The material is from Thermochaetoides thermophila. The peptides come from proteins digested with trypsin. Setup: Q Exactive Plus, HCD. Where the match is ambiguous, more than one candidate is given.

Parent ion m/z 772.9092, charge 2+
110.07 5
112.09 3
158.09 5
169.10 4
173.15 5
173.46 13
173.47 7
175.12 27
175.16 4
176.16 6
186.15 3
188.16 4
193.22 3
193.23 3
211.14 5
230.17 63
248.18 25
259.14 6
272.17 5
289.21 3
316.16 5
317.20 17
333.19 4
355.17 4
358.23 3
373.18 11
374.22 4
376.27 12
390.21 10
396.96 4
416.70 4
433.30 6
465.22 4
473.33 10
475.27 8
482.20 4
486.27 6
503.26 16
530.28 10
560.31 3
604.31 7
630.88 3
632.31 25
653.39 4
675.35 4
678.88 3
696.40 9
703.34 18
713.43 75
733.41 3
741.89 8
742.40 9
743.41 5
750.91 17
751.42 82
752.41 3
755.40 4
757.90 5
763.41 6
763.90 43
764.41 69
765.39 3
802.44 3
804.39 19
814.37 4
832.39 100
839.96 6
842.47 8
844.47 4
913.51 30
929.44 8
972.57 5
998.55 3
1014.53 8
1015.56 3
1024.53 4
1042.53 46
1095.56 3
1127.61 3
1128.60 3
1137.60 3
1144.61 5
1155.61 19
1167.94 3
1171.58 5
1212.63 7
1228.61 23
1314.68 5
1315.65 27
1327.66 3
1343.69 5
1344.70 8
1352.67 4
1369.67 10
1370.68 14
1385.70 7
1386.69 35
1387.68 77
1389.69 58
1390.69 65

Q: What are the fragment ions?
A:
  175.12 y1 +R
  333.19 y3 +GT
  390.21 y4 +G
  713.43 y7 +PLL
  842.47 y8 +E
  913.51 y9 +A
  1171.58 y11 +EE
  1228.61 y12 +G
  317.20 b1 +(tmt)-S
  374.22 b2 +G
  503.26 b3 +E
  632.31 b4 +E
  703.34 b5 +A
  832.39 b6 +E
  929.44 b7 +P
  1042.53 b8 +L
  1155.61 b9 +L
  1212.63 b10 +G
  158.09 y1-NH3
  259.14 y2-NH3
  316.16 y3-NH3
  373.18 y4-NH3
  486.27 y5-NH3
  696.40 y7-NH3
  814.37 b6-H2O
  1137.60 b9-H2O
  1352.67 b12-H2O
  289.21 a1
  475.27 a3
  604.31 a4
  675.35 a5
  804.39 a6
  1014.53 a8
  1127.61 a9
  763.90 p-H2O 2+
  211.14 int PL
  112.09 immonium R-NH3
  230.17 whole tag
  764.41 p-H2O 2+ 13C

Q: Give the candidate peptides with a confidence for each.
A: (tmt)-SGEEAEPLLGGTR
Confidence: 99%

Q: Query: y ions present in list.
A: y1, y3, y4, y7, y8, y9, y11 and y12.

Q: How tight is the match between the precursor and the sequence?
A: Compared with the calculated m/z (772.9095), the error amounts to -0.4 ppm.

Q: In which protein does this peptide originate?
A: DUF803 domain-containing protein (CTHT_0012840, G0S199, Chaetomium thermophilum), residues 344 to 356.

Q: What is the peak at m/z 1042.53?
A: The identity of the m/z 1042.53 peak is b8: the first 8 residues (SGEEAEPL), charge 1+.